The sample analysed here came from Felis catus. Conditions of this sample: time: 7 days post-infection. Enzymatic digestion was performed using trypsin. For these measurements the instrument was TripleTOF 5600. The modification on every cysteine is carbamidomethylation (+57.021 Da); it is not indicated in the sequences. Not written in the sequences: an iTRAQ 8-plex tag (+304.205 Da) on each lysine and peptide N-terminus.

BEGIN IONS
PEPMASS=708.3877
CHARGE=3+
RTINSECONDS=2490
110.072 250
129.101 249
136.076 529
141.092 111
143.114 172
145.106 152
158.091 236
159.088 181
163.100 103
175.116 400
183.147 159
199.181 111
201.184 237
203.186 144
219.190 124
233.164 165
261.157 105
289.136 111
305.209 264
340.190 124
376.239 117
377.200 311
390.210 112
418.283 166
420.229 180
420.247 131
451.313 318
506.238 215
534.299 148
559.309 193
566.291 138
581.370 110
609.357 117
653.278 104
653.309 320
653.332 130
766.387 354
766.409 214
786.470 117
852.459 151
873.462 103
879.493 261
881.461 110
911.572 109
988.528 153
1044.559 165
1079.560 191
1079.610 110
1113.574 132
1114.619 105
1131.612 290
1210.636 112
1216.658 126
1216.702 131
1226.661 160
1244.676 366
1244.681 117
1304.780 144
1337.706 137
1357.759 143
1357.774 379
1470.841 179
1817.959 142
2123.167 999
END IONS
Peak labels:
158.091 → y1-NH3+
175.116 → y1+
289.136 → y2-NH3+
377.200 → y3+
420.247 → b1+
506.238 → y4+
559.309 → b2-NH3+
566.291 → b7++
653.309 → y5+
766.387 → y6+
786.470 → b4+
852.459 → y14++
879.493 → y7+
1044.559 → b6+
1079.610 → y9+
1113.574 → b7-H2O+
1131.612 → b7+
1226.661 → b8-H2O+
1244.681 → b8+
1357.759 → b9+
1470.841 → b10+
1817.959 → b13+
ID: DRPIEESLLLFEAMR, 99%
Modifications: only the fixed ones
Precursor mass error: +0.6 ppm
Share of listed intensity explained: 35%
Source protein: glutamine--tRNA ligase (QARS1, A0ABI8ASW9)
Organism: Felis catus